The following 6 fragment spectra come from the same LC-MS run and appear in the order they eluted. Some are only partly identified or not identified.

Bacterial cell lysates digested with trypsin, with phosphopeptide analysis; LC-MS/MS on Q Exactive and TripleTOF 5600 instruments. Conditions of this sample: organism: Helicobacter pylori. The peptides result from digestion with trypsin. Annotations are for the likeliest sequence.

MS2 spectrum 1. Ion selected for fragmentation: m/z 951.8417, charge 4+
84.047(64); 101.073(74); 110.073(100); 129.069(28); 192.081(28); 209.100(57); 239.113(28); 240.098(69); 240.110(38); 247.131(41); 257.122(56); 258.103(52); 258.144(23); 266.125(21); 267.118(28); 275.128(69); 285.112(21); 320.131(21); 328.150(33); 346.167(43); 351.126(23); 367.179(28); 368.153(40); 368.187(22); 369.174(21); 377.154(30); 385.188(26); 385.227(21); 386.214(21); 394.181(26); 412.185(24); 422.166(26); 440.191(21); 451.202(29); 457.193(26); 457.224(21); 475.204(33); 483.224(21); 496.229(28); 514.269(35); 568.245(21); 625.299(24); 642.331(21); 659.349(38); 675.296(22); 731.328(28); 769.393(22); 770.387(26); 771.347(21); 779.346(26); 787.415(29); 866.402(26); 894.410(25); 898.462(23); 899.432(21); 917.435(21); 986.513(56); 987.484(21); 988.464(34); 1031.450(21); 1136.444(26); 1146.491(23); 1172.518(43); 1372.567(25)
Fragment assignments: -
Likeliest peptide: no reliable match

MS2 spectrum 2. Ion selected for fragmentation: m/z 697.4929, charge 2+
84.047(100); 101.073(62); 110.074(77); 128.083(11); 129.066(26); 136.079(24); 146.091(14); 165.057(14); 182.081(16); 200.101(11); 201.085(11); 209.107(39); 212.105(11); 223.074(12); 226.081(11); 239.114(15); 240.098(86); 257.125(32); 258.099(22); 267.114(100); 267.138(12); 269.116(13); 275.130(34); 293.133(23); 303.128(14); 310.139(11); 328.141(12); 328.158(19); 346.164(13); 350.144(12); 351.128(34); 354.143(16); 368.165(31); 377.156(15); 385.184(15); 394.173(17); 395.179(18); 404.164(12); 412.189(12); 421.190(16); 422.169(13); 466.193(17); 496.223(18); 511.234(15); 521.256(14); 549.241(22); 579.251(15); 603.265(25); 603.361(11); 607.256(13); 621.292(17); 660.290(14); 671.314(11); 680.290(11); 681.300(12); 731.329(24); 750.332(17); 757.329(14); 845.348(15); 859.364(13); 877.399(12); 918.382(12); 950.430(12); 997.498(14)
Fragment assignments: -
Likeliest peptide: not identified

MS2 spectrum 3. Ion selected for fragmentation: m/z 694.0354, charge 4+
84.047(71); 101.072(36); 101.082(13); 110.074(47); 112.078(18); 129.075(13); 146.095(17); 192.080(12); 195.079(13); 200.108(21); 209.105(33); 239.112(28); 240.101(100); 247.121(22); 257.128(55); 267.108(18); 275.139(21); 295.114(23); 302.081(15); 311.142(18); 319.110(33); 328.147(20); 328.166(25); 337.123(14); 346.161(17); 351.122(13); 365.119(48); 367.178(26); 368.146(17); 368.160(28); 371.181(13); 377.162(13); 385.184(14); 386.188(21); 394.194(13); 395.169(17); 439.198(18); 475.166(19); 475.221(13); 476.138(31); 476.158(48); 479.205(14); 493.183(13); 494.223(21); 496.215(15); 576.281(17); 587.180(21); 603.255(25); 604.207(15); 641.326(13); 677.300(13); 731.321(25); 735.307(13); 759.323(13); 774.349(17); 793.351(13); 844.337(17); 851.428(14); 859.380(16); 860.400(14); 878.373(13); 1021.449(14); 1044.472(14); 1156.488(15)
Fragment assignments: -
Likeliest peptide: not identified

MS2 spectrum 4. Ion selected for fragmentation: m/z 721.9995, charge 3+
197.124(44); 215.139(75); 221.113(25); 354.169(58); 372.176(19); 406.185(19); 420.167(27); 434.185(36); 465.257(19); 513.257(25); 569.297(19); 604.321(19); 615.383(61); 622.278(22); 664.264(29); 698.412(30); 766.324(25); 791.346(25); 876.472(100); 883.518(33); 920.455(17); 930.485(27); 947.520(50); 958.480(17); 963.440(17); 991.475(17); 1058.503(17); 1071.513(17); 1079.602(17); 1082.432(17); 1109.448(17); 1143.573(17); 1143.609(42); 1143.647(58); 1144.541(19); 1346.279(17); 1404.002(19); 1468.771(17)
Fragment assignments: -
Likeliest peptide: no peptide assigned

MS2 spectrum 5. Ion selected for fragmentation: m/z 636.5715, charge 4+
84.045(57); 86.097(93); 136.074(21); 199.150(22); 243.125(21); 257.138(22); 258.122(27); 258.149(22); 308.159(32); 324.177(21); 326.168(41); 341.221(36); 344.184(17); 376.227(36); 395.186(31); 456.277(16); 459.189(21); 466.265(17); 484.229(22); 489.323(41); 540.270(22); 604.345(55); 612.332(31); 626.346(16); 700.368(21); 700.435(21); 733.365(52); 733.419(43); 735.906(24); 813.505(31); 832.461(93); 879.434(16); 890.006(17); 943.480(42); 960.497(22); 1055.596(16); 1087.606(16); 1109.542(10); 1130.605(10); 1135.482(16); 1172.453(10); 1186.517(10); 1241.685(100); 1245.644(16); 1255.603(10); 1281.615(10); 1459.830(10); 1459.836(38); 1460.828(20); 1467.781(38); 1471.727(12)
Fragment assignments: -
Likeliest peptide: unidentified

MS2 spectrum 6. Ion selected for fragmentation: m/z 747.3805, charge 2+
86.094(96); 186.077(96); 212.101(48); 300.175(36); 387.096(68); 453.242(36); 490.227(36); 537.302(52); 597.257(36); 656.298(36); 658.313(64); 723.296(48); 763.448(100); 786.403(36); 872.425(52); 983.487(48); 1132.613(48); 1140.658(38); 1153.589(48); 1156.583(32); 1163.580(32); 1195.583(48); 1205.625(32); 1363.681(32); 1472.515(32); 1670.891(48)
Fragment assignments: -
Likeliest peptide: none found